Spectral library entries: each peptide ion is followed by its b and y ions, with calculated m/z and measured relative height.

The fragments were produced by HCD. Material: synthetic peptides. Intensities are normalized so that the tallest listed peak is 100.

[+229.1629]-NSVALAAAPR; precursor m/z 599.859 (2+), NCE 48
175.119 39 y_1
272.172 31 y_2
343.209 10 y_3
344.213 29 b_1
414.246 9 y_4
431.245 41 b_2
485.283 10 y_5
530.314 49 b_3
598.367 5 y_6
601.351 100 b_4
669.404 11 y_7
714.435 50 b_5
768.473 6 y_8
785.472 30 b_6
855.505 7 y_9
856.509 11 b_7

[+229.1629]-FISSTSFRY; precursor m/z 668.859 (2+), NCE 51
182.081 3 y_1
338.182 6 y_2
377.239 100 b_1
485.251 4 y_3
490.323 53 b_2
577.355 50 b_3
664.387 27 b_4
765.434 8 b_5
847.394 3 y_7
999.535 3 b_7

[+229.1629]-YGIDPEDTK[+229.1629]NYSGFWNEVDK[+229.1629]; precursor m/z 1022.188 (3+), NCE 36
376.276 72 y_1
393.234 12 b_1
450.255 10 b_2
491.303 13 y_2
563.339 12 b_3
590.371 9 y_3
678.366 100 b_4
719.414 8 y_4
739.401 5 b_9 2+
796.422 7 b_10 2+
833.457 13 y_5
877.954 4 b_11 2+
904.461 4 b_6
949.980 5 b_13 2+
973.015 2 y_12 2+
1019.488 26 b_7
1023.515 26 b_14 2+
1081.052 3 y_14 2+
1116.554 6 b_15 2+
1166.604 3 y_7
1173.576 4 b_16 2+
1194.100 50 y_16 2+
1223.626 7 y_8
1238.097 4 b_17 2+
1251.613 3 y_17 2+
1310.658 8 y_9
1336.666 6 y_19 2+
1345.145 8 b_19 2+
1473.721 3 y_10

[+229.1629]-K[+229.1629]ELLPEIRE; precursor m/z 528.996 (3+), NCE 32
148.060 3 y_1
294.218 6 b_1 2+
304.162 1 y_2
322.174 3 y_5 2+
358.739 26 b_2 2+
415.281 32 b_3 2+
417.246 59 y_3
471.823 50 b_4 2+
520.349 5 b_5 2+
546.288 1 y_4
584.871 100 b_6 2+
641.413 8 b_7 2+
643.341 18 y_5
756.425 6 y_6
829.555 1 b_3
869.509 4 y_7
942.639 2 b_4
998.552 2 y_8

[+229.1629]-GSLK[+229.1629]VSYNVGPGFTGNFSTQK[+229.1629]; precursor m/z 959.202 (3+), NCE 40
287.192 7 b_1
374.224 11 b_2
376.276 52 y_1
422.786 16 b_4 2+
472.321 12 b_5 2+
487.308 15 b_3
504.334 28 y_2
515.837 31 b_6 2+
597.368 22 b_7 2+
605.382 25 y_3
654.390 100 b_8 2+
692.414 38 y_4
703.924 17 b_9 2+
732.435 20 b_10 2+
809.472 10 b_12 2+
839.482 20 y_5
844.566 28 b_4
943.634 13 b_5
953.525 11 y_6
1010.547 23 y_7
1030.666 10 b_6
1111.594 16 y_8
1193.729 7 b_7
1258.663 4 y_9
1307.772 32 b_8
1315.684 6 y_10
1406.841 5 b_9
1412.737 7 y_11
1463.862 6 b_10
1469.759 6 y_12

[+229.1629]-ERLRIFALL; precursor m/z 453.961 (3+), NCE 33
132.102 45 y_1
245.186 11 y_2
258.161 8 b_2 2+
359.213 4 b_1
392.753 8 b_4 2+
449.295 4 b_5 2+
501.335 5 y_8 2+
522.829 23 b_6 2+
558.348 100 b_7 2+
614.890 50 b_8 2+
845.561 2 y_7
1115.689 2 b_7